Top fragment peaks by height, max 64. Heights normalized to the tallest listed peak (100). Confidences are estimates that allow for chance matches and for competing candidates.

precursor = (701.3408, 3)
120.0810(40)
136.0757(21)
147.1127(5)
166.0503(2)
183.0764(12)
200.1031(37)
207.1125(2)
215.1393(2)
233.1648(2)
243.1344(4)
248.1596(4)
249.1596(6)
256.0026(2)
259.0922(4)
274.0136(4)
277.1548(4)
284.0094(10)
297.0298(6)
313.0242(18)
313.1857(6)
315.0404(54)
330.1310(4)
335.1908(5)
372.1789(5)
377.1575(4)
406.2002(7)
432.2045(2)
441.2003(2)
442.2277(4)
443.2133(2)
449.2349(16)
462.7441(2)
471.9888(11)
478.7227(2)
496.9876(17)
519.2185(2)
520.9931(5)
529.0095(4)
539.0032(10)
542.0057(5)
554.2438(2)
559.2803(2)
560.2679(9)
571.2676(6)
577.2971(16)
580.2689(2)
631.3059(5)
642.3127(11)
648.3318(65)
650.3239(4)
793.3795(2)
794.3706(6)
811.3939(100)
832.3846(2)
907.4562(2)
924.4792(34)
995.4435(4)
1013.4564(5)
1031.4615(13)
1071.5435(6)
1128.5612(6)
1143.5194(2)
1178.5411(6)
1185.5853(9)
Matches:
  AQLEEASSTGGFLYAQNSTK - confident, 99%
Mods: none
Matched intensity: 74%
Bond coverage: 16 of 19
Protein's organism: Homo sapiens
Observed mass: 2101.001 Da
Marked peaks: 120.0810: immonium F, 136.0757: immonium Y, 147.1127: y1, 183.0764: b2-NH3, 200.1031: b2, 215.1393: int LE-CO, 243.1344: int LE, 248.1596: y2, 249.1596: int LY-CO, 259.0922: int EE, 277.1548: int LY, 313.1857: b3, 330.1310: int EEA, 335.1908: y3, 372.1789: int LEE, 406.2002: y7++, 432.2045: y4-NH3, 442.2277: b4, 443.2133: int LEEA, 449.2349: y4, 462.7441: y8++, 554.2438: b5-NH3, 559.2803: y5-H2O, 560.2679: y5-NH3, 571.2676: b5, 577.2971: y5, 631.3059: y6-NH3, 642.3127: b6, 648.3318: y6, 793.3795: y7-H2O, 794.3706: y7-NH3, 811.3939: y7, 907.4562: y8-NH3, 924.4792: y8, 1013.4564: b11-H2O, 1031.4615: b11, 1071.5435: y9, 1128.5612: y10, 1178.5411: b12, 1185.5853: y11

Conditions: Taxon: Homo sapiens. Which fragmentation method? HCD.